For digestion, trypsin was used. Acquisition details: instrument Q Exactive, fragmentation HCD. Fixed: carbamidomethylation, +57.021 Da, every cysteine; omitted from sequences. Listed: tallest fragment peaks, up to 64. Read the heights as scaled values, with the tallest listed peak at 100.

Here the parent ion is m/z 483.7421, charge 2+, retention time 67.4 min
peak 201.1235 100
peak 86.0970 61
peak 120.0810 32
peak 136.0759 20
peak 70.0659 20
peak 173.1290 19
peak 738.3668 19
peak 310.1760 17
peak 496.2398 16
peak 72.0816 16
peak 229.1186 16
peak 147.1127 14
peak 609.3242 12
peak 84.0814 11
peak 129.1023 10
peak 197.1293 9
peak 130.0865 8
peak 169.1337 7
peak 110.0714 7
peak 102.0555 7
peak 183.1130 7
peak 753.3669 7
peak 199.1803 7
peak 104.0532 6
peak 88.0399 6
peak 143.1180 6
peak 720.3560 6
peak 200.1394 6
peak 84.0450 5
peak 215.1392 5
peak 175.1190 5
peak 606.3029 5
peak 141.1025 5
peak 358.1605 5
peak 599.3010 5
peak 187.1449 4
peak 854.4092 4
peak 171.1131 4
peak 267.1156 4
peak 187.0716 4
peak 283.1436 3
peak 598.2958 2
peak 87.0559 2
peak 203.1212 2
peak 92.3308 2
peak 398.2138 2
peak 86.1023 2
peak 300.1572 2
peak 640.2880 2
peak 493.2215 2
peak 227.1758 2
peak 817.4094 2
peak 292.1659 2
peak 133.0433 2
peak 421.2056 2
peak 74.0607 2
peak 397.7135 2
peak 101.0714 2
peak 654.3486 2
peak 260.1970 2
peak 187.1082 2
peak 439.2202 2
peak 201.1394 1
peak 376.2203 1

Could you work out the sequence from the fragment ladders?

Since the precursor at m/z 483.7421 has charge 2+, its neutral mass is 965.470 Da.

Series: y; read from: C-terminus; start: water plus a proton (19.018):
y1 147.1127: +128.0949 = K
y2 310.1760: +163.0633 = Y
y3 439.2202: +129.0442 = E
y4 496.2398: +57.0196 = G
y5 609.3242: +113.0844 = L/I
y6 738.3668: +129.0426 = E
Last y ion to whole peptide (MH+): 228.11 = a gap that fits D + L/I, or E + V, or M + P (order open)

b ladder (N-terminus first), start = proton (1.007):
b2 229.1186: +228.1113 = a gap that fits D + L/I, or E + V, or M + P (order open)
b3 358.1605: +129.0419 = E

Reading, N- to C-terminus: [gap 228.1113]ELGEYK (unresolved stretches are given as masses). Each L may be isoleucine.

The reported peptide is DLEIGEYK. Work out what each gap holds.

228.1113 Da is DL, whose residues add up to 228.111.
The whole peptide comes to 965.471 Da, against 965.470 measured.

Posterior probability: 0.99
Labelled peaks: 201.1235 -> a2 | 86.0970 -> imm(L/I) | 136.0759 -> imm(Y) | 738.3668 -> y6 | 310.1760 -> y2 | 496.2398 -> y4 | 229.1186 -> b2 | 147.1127 -> y1 | 609.3242 -> y5 | 84.0814 -> imm(K-NH3) | 129.1023 -> y1-H2O | 130.0865 -> y1-NH3 | 102.0555 -> imm(E) | 88.0399 -> a1 | 143.1180 -> internal IG-CO | 720.3560 -> y6-H2O | 84.0450 -> imm(E-H2O) | 358.1605 -> b3 | 171.1131 -> internal IG | 187.0716 -> internal GE | 300.1572 -> internal EIG | 292.1659 -> y2-H2O | 421.2056 -> y3-H2O | 439.2202 -> y3